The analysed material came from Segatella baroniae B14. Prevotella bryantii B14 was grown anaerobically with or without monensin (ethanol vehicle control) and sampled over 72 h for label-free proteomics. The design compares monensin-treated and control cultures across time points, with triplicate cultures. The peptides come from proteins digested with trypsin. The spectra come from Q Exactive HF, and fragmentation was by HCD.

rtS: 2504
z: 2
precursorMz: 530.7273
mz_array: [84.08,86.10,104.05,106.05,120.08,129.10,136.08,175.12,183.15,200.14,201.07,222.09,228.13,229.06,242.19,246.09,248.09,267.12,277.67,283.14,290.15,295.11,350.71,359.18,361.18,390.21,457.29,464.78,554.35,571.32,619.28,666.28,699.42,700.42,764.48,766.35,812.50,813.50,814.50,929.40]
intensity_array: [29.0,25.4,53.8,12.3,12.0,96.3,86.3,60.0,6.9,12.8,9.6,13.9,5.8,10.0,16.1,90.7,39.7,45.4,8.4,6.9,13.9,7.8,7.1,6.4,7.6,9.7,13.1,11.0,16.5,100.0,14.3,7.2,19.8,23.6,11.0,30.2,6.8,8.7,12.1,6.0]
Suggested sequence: MYFNDTNR (0.99)
Modifications: none
Calculated mass: 1059.4444 Da
Precursor error: -4.1 ppm
Intensity explained: 33%
Bond coverage: 4 of 7
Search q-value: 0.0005
Precursor neutral mass: 1059.440 Da
Order taken from the database: M1-Y2, N4-D5, T6-N7
Peak labels: 136.08 = imm Y, 175.12 = y1, 104.05 = imm M, 267.12 = a2, 766.35 = y6, 619.28 = y5, 120.08 = imm F, 390.21 = y3, 295.11 = b2
Probably co-isolated: MNIKPLADR, charge 2, m/z 529.29; its peaks: 246.09 = b2, 290.15 = y2, 359.18 = b3, 571.32 = y5, 699.42 = y6, 812.50 = y7